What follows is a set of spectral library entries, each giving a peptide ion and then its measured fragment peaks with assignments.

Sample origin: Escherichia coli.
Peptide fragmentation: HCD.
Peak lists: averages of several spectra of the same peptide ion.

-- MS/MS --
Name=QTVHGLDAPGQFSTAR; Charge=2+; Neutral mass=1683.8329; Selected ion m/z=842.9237
#MZ intensity annotation
1219.606 999 y12
934.474 900 y9
863.436 791 y8
1049.500 505 y10
834.414 487 precursor-NH3 2+
449.213 318 b4-NH3
734.347 305 b7-NH3
1356.665 301 y13
833.917 284 precursor-H2O 2+
421.218 278
212.103 254 b2-H2O
311.171 247 b3-H2O
124.498 239
1162.584 239 y11
678.836 229 y13 2+
301.779 228
506.235 211 b5-NH3
423.198 209 internal HGLD
230.113 196 b2
124.513 194
195.087 190 internal HG
466.240 189 b4
124.484 187
175.119 185 y1
733.362 169 b7-H2O
805.384 167 b8-NH3
124.519 165
124.527 155
448.230 149 b4-H2O
237.135 122 internal VH
420.235 110
494.235 108
619.320 107 b6-NH3
751.372 105 b7
293.160 94
329.182 89 b3
822.409 87 b8
523.262 86 b5
434.236 83 y4
581.303 83 y5
194.092 83
636.346 80 b6
308.171 77 internal HGL
505.251 73 b5-H2O
209.139 67 internal VH-CO
618.335 65 b6-H2O
804.399 64 b8-H2O
438.245 63 a4
825.407 59
366.177 58
591.325 57
1455.726 54 y14
766.383 51 y7
185.092 44
184.108 43
166.061 40
246.156 38 y2
728.369 37 y14 2+
608.351 36 a6
846.411 35 y8-NH3
294.156 31 internal VHG
202.118 31 a2
140.070 30
135.508 29
220.108 28
522.267 27
347.203 27 y3
290.160 27
322.151 26
213.087 25 b2-NH3
593.304 22
How sure: 0.99

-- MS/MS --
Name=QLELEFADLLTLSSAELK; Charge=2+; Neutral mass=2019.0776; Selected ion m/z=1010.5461
#MZ intensity annotation
371.192 999 b3
1407.773 999 y13
1260.707 901 y12
214.155 831 a2
242.150 775 b2
848.473 761 y8
354.165 739 b3-NH3
1189.669 650 y11
634.341 641 y6
1536.818 628 y14
197.128 595
961.557 572 y9
885.520 557
225.123 459 b2-NH3
467.251 444 b4-NH3
596.294 411 b5-NH3
1074.642 387 y10
1001.538 384 precursor-H2O 2+
353.181 382 b3-H2O
747.426 361 y7
1649.902 350 y15
1778.942 316 y16
245.129 286
547.310 276 y5
595.309 247 b5-H2O
260.197 240 y2
224.139 239 b2-H2O
439.255 207
466.265 192 b4-H2O
613.320 192 b5
147.113 184 y1
196.144 170
484.276 167 b4
717.431 137
389.239 129 y3
743.363 127 b6-NH3
372.186 120 internal LEF-H2O
460.277 116 y4
1262.704 115
928.442 110 b8-H2O
326.171 104
189.040 102
1331.688 93
742.376 80 b6-H2O
175.119 77
201.123 74 internal LS
371.231 73 y3-H2O
272.114 72
1518.799 71 y14-H2O
421.243 71
946.450 68 b8
169.133 68
211.144 56
183.149 53
258.108 52
814.405 52 b7-NH3
390.202 51 internal LEF
201.087 46 internal AE
156.420 37
How sure: 0.99

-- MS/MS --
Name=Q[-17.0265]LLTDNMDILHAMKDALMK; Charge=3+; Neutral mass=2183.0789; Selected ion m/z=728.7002
#MZ intensity annotation
923.953 999 y16 2+
873.427 991 y15 2+
815.915 711 y14 2+
1044.539 704 y9
907.479 593 y8
197.130 591 a2
278.155 544 y2
263.141 510
215.141 489 internal LT
439.258 465 b4
849.418 426
338.210 405 b3
1157.625 400 y10
693.373 391 y12 2+
244.131 371 internal KD
187.145 365 internal LT-CO
462.278 355 y4
758.892 343 y13 2+
229.156 329
226.120 317
522.774 310 y9 2+
836.443 299 y7
245.112 293
915.438 264 y16-NH3 2+
635.858 249 y11 2+
227.104 243
325.190 235
310.215 233 a3
421.247 229 b4-H2O
864.917 226 y15-NH3 2+
636.843 216
1047.554 211
579.315 210 y10 2+
217.083 203 internal TD
344.185 203
331.127 200 internal TDN
183.151 191
705.403 191 y6
476.147 191 internal DNMD
948.487 175
185.166 174
577.304 173 y5
169.135 170
230.079 170 internal DN
175.120 168
211.145 162
583.327 154
217.137 153
230.115 152
1212.680 148
898.433 148
225.125 143 b2
391.240 136 y3
807.402 134 y14-NH3 2+
914.948 131 y16-H2O 2+
577.196 128
929.446 126
1385.712 126
983.503 125
326.173 124
312.158 123
201.125 121 internal DI-CO
246.092 120 internal NM
199.182 119
213.161 119
365.221 115
212.104 110
229.120 108 internal DI
189.088 105 internal TD-CO
337.226 104
827.430 104
171.077 102
261.125 102 y2-NH3
341.184 101
424.258 99
1270.702 97 y11
630.333 97
157.135 96 internal AL-CO
474.207 95 internal NMDI
243.136 95
185.130 93 internal AL
878.912 93
200.141 93
159.093 92
304.164 92
723.032 92 precursor-NH3 3+
199.109 91
536.275 89 b5-H2O
1272.676 89
1240.620 89
589.232 88
213.088 87
1028.552 87
864.423 86 y15-H2O 2+
980.497 85 y17 2+
300.157 83 internal DAL
1468.698 82
233.130 81
785.369 81
1108.588 79
How sure: 0.99